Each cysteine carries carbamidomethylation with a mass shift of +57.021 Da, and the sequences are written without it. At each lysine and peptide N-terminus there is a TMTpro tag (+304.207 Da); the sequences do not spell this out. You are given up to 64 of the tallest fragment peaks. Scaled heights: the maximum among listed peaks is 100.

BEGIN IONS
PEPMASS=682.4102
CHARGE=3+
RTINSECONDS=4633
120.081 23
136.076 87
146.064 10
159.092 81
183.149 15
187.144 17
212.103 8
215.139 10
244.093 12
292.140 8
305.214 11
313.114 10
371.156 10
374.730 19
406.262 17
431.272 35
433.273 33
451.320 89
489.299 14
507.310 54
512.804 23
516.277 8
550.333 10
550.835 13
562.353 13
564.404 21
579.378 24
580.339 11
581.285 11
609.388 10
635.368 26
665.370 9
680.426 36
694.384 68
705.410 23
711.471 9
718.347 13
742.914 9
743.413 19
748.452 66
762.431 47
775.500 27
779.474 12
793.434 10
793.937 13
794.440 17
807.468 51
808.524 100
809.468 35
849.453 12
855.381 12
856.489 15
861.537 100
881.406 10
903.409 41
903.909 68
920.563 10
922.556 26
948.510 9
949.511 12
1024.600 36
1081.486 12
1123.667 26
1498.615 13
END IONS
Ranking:
- TATGLLYVIETQK, 75%
- TTAGLLYVIETQK, 25%
Fragment matches for the first candidate: imm. Y at 136.08, cleaved tag at 305.21, b_1 at 406.26, y_1 at 451.32, y_2-NH3 at 562.35, y_2 at 579.38, b_4 at 635.37, y_3 at 680.43, b_5 at 748.45, y_4 at 809.47, b_6 at 861.54, y_5 at 922.56, b_7 at 1024.60, b_8 at 1123.67

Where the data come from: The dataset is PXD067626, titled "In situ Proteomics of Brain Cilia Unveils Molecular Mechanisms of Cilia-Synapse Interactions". The specimen is from Mus musculus. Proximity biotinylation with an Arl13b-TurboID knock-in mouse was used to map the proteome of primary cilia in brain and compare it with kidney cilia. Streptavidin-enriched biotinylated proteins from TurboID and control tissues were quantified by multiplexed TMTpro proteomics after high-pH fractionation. Sample conditions: extract: streptavidin-enriched biotinylated proteins; fraction: fraction 9. enzyme=trypsin. The fragments were produced by HCD.